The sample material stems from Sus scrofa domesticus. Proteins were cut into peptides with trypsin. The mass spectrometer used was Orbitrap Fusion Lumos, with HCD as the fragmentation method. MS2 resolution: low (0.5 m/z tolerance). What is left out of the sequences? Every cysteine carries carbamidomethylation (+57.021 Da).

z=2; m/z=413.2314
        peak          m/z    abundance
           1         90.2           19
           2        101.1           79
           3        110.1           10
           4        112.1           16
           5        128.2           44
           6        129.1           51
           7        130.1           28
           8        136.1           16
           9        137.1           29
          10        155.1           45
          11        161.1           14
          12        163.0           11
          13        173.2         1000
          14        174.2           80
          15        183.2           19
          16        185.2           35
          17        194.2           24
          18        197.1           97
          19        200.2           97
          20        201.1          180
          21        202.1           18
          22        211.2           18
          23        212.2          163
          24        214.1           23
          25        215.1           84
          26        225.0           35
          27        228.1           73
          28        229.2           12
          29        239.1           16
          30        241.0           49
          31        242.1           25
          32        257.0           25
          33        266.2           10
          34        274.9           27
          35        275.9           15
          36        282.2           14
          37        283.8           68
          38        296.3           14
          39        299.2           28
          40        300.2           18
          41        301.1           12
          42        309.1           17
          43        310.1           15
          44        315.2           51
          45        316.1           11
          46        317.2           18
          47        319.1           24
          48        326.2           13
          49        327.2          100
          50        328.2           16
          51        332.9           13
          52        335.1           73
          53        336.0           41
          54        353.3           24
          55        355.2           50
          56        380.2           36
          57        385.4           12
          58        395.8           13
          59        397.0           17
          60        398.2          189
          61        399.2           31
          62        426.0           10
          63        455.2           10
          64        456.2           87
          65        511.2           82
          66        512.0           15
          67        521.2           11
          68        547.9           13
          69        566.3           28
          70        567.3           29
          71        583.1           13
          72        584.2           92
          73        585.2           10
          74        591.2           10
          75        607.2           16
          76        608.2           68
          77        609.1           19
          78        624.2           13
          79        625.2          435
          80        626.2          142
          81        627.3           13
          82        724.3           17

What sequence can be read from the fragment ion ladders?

Given a precursor m/z of 413.2314 and a charge of 2+, the neutral mass equals 824.448 Da.

y series, read from the C-terminus, starting from water plus a proton (19.018):
y 155.1: +136.1 = unidentified residues
y 212.2: +57.1 = G
y 327.2: +115.0 = D
y 398.2: +71.0 = A
y 511.2: +113.0 = L/I
y 625.2: +114.0 = N
Subtract the last y ion from the whole peptide (MH+): 200.3 = a gap that fits A + E, or L/I + S, or T + V (order open)

b ions, from the N-terminus, starting at a proton (1.007):
b2 201.1: +200.1 = a gap that fits A + E, or L/I + S, or T + V (order open)
b3 315.2: +114.1 = N

Putting the steps together: [200.1]NLADG[136.1]. This is not a full sequence. Any L could be I.

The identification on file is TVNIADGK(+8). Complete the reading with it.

The gap of 200.1 is TV, calculated 200.116.
The gap of 136.1 is K(+8), calculated 136.109.
The peptide's calculated mass is 824.448 Da.

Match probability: 99%
Peaks accounted for:
a2: 173.2
y6: 625.2
y4: 398.2
b2: 201.1
y2: 212.2
y6 13C: 626.2
y3: 327.2
y5: 511.2
b3: 315.2
y1: 155.1
y4-18: 380.2
y4 13C: 399.2
y1-18: 137.1
y2-18: 194.2